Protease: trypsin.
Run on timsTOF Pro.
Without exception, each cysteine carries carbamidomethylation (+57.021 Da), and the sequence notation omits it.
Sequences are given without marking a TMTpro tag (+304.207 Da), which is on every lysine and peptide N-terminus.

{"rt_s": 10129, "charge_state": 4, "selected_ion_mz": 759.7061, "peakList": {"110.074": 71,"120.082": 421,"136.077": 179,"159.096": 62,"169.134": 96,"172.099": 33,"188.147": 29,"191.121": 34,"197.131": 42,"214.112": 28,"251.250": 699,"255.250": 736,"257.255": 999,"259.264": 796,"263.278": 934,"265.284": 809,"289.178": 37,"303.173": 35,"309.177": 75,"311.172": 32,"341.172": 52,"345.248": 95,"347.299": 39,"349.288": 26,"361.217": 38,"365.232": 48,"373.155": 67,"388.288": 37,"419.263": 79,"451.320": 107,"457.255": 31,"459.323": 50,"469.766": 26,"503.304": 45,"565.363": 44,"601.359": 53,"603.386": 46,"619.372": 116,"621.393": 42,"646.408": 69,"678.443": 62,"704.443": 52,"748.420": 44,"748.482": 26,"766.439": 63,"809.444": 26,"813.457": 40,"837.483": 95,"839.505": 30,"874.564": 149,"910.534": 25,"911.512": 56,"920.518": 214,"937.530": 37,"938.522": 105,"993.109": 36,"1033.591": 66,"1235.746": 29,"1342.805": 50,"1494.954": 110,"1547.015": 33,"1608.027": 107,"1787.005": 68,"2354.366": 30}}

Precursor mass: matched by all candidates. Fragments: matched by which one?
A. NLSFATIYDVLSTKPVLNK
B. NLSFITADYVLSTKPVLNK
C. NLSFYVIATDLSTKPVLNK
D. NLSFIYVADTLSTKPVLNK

Option A. Matching the b and y ions to the spectrum gives 12 for A, 10 for B, 9 for C and 9 for D.

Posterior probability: 0.99
Fragment annotation: F immonium (120.082) | Y immonium (136.077) | b1+ (419.263) | y1+ (451.320) | y2+ (565.363) | b3-H2O+ (601.359) | b3+ (619.372) | internal STK (621.393) | y3+ (678.443) | b4-H2O+ (748.420) | b4+ (766.439) | b5+ (837.483) | y5+ (874.564) | a6+ (910.534) | b6-H2O+ (920.518) | b6+ (938.522) | y12++ (993.109) | b7-H2O+ (1033.591) | y8+ (1494.954) | y9+ (1608.027)